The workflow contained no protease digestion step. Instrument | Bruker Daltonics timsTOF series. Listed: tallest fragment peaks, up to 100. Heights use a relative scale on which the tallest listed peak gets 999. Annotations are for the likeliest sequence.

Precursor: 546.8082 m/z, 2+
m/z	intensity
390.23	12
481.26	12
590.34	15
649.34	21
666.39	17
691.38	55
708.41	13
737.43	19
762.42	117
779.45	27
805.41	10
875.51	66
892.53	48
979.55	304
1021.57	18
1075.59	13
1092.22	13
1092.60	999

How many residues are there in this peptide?
Number of residues: 9.

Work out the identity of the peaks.
390.23 y6++; 481.26 b8++; 590.34 y4-NH3; 691.38 y5-NH3; 708.41 y5; 762.42 y6-NH3; 779.45 y6; 805.41 b7; 875.51 y7-NH3; 892.53 y7; 1021.57 y8; 1092.60 p

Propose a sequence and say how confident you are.
AEIATYRRL
Confidence: 0.99

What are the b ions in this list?
b7 and b8.

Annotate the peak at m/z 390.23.
That's y6++ at m/z 390.23, in other words the last 6 residues (ATYRRL), charge 2+.

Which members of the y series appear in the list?
y5, y6, y7 and y8.

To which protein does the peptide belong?
Keratin, type I cytoskeletal 18 (KRT18, P05783), residues 375 to 383.